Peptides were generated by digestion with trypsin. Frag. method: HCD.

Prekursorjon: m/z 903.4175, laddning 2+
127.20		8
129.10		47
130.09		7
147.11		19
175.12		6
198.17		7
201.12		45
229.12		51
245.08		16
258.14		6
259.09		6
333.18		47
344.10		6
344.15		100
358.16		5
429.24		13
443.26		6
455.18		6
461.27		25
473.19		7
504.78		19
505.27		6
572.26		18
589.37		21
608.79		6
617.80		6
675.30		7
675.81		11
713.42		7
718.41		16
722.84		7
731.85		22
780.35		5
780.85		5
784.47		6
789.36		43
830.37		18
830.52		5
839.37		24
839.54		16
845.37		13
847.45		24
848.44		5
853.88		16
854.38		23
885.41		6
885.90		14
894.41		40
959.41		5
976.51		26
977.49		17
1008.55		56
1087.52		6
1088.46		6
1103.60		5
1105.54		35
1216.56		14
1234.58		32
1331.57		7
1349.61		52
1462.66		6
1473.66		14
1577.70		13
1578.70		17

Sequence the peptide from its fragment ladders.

Precursor neutral mass is 1804.820 Da (m/z 903.4175, charge state 2+).

y ions read from the C-terminal end; the starting point is water plus a proton (19.018):
y1 147.11: +128.09 = K
y 333.18: +186.07 = a gap (could be W, or A + D, or E + G, in either order)
y 461.27: +128.09 = K
y 589.37: +128.10 = K
y 718.41: +129.04 = E
y 847.45: +129.04 = E
y 976.51: +129.06 = E
y 1105.54: +129.03 = E
y 1234.58: +129.04 = E
y 1349.61: +115.03 = D
MH+ minus the last y ion: 456.22 = an unassigned stretch

b series | from N-terminus | start H+ (1.007):
b2 229.12: +228.11 = a gap (could be D + L/I, or E + V, or M + P, in either order)
b3 344.15: +115.03 = D
b5 572.26: +228.11 = a gap (could be D + L/I, or E + V, or M + P, in either order)
b 1473.66: +901.40 = an unassigned stretch
The last b ion falls 314.16 short of MH+ minus water, which corresponds to a gap (could be K + W, or Q + W, in either order)

Joining the ladders at b 344.15 and y 1349.61: 113.08 = L/I

So far the sequence reads [228.11 Da]DLDEEEEEKK[186.07 Da]K, with masses in place of the unread parts. Leu and Ile weigh the same, so both are written L.

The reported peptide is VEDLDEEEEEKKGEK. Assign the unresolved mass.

228.11: VE, 228.111 by calculation
186.07: GE, 186.064 by calculation
Calculated mass 1804.821 Da; observed 1804.820 Da.

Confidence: very high
Interpreted peaks: 147.11 -> y_1 | 333.18 -> y_3 | 461.27 -> y_4 | 589.37 -> y_5 | 718.41 -> y_6 | 847.45 -> y_7 | 976.51 -> y_8 | 1105.54 -> y_9 | 1234.58 -> y_10 | 617.80 -> y_10^2 | 1349.61 -> y_11 | 675.30 -> y_11^2 | 731.85 -> y_12^2 | 1577.70 -> y_13 | 789.36 -> y_13^2 | 853.88 -> y_14^2 | 229.12 -> b_2 | 344.15 -> b_3 | 572.26 -> b_5 | 1473.66 -> b_12 | 830.37 -> b_14^2 | 129.10 -> y_1-H2O | 130.09 -> y_1-NH3 | 258.14 -> y_2-H2O | 443.26 -> y_4-H2O | 1087.52 -> y_9-H2O | 1216.56 -> y_10-H2O | 608.79 -> y_10-H2O^2 | 722.84 -> y_12-H2O^2 | 780.35 -> y_13-H2O^2 | 780.85 -> y_13-NH3^2 | 845.37 -> y_14-NH3^2 | 201.12 -> a_2 | 894.41 -> parent-H2O^2 | 245.08 -> internal ED | 259.09 -> internal EE | 358.16 -> internal EDL | 473.19 -> internal EDLD | 854.38 -> y_14^2 M+1 | 1578.70 -> y_13 M+1